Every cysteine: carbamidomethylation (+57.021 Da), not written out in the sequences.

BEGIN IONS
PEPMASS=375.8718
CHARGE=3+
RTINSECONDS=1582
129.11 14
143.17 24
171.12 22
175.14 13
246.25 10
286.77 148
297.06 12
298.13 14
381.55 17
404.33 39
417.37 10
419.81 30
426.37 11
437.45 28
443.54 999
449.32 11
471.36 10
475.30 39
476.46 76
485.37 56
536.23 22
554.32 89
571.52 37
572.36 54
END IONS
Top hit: GVRPGSPAEAGK - 0.90
PTMs: none; Mass error: -0.2 ppm; Intensity explained: 28%; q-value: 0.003; From protein: Dienelactone hydrolase (B9G79_13690, A0A1Z3NAP0); Protein's organism: Bdellovibrio bacteriovorus; Neutral mass: 1124.594 Da; Order not shown by the fragments: G1-V2, R3-S6, E9-K12
Matched peaks:
- 404.33: y4
- 475.30: y5
- 572.36: y6
- 286.77: y6(2+)
- 485.37: y10(2+)
- 554.32: b6
- 476.46: y10-H2O(2+)

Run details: The sample: organism: Bdellovibrio bacteriovorus; material: cells; extract: sucrose gradient top fraction (soluble cytosolic proteins); method: LTQ Orbitrap Velos, CID, 120 min stepped gradient. Peptides were produced with trypsin as the protease. Fragmentation by CID. Fragment tolerance: 0.5 m/z.